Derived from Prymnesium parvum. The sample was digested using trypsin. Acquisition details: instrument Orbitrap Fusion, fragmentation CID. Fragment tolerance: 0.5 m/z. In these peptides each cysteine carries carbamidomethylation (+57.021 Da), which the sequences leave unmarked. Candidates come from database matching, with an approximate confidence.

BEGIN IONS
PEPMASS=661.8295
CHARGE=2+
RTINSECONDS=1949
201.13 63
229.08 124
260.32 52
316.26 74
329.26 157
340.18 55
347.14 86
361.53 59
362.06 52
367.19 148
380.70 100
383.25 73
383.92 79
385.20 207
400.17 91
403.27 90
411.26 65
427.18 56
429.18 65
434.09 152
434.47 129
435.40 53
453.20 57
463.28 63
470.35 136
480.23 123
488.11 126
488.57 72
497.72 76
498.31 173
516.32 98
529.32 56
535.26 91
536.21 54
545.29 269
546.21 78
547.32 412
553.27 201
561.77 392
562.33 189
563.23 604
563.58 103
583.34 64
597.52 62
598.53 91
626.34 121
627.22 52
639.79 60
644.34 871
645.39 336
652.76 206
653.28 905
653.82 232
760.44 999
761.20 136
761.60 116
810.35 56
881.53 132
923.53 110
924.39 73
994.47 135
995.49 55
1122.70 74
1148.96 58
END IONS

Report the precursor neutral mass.
The neutral mass is 1321.644 Da, from (m/z − 1.00728) × 2.

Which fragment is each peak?
y4: 434.09
y5 +T: 535.26
y8 +PGA: 760.44
y8++: 380.70
y9 +Y: 923.53
y10 +A: 994.47
y10++: 497.72
y11 +Q: 1122.70
y11++: 561.77
b3 +TVQ: 329.26
b4 +A: 400.17
b5 +Y: 563.23
y3-NH3: 316.26
b4-NH3: 383.25
b5-H2O: 545.29
parent-H2O++: 653.28
y9 13C: 924.39
y10 13C: 995.49

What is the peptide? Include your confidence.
{"TVQAYPGATTDAK": "high"}

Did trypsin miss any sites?
No.

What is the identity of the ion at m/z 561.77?
m/z 561.77 = y11++; the last 11 residues (QAYPGATTDAK), charge 2+.